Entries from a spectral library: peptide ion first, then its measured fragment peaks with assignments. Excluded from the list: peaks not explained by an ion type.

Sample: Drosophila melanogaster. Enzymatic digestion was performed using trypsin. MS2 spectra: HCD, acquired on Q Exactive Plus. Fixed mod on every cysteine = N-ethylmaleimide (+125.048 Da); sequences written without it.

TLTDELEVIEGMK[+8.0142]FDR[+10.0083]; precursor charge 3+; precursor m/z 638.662
185.127 8 y1
187.144 100 a2
189.087 2 int. TD-CO
197.129 1 b2-H2O
201.124 1 int. EV-CO
215.139 26 b2
217.082 8 int. TD
229.119 1 int. EV
243.134 5 int. EL
245.077 4 int. DE
300.154 1 y2
316.187 2 b3
328.114 2 int. TDE-H2O
342.203 2 int. LEV
346.125 12 int. TDE
354.166 1 int. ELE-H2O
358.161 3 int. DEL
372.176 2 int. ELE
386.200 2 y6(2+)
413.203 2 b4-H2O
431.213 2 b4
447.223 4 y3
450.722 2 y7(2+)
459.209 7 int. LTDE
471.246 2 int. ELEV
487.205 3 int. DELE
507.264 4 y8(2+)
542.246 1 b5-H2O
556.798 8 y9(2+)
560.256 1 b5
583.331 4 y4
612.313 4 y10-H2O(2+)
621.319 11 y10(2+)
632.656 11 p-H2O(3+)
677.862 11 y11(2+)
714.372 2 y5
733.378 3 y12-H2O(2+)
742.383 10 y12(2+)
771.394 16 y6
784.373 1 b7-H2O
785.377 1 b7-H2O M+1
799.396 2 b14-NH3(2+)
799.897 15 y13(2+)
841.414 4 y14-H2O(2+)
850.420 60 y14(2+)
882.422 1 y7-H2O
883.438 3 b8-H2O
900.437 22 y7
906.963 1 y15(2+)
1013.521 22 y8
1112.589 13 y9
1223.618 1 y10-H2O
1241.632 10 y10
1354.716 2 y11
Certainty: 0.99

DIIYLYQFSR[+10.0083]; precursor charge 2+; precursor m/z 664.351
101.071 1 imm(Q)
120.081 7 imm(F)
136.076 14 imm(Y)
185.128 7 y1
199.181 1 int. II-CO
201.124 79 a2
227.176 2 int. II
229.119 87 b2
249.160 26 int. IY-CO
272.159 7 y2
277.155 22 int. IY
292.129 1 int. YQ
314.208 2 a3
324.192 1 b3-H2O
342.203 45 b3
390.239 5 int. IIY
405.214 1 int. LYQ
412.221 1 y6(2+)
419.228 12 y3
477.271 3 a4
493.750 2 y7(2+)
505.266 17 b4
529.274 1 y4-H2O
547.287 19 y4
550.295 2 y8(2+)
590.358 2 a5
618.350 3 b5
692.333 1 y5-H2O
710.350 70 y5
823.434 63 y6
986.498 100 y7
1099.582 28 y8
Certainty: 0.99